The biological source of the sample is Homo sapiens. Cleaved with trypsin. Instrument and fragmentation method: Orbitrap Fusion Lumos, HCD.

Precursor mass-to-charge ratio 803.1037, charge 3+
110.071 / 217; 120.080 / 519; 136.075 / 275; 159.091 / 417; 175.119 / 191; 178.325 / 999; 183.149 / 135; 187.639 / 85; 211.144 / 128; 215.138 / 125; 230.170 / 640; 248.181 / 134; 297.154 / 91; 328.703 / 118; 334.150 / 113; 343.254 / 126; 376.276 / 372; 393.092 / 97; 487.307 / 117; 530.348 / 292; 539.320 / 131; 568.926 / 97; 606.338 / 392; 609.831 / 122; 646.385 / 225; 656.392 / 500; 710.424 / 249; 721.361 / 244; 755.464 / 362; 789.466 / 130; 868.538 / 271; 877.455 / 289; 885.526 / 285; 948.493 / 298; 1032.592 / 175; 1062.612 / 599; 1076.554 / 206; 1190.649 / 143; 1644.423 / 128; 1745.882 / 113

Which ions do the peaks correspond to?
175.119 [y1 +R] | 606.338 [y5] | 721.361 [y6 +D] | 877.455 [y8 +GV] | 948.493 [y9 +A] | 1076.554 [y10 +Q] | 885.526 [b6] | 1032.592 [b7 +F] | 609.831 [b8 2+ +W] | 120.080 [imm(F)] | 159.091 [imm(W)] | 230.170 [whole tag]

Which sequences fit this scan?
VK[TMT6plex]DALEFWLQAGVDGFQVR
Estimated probability: 99%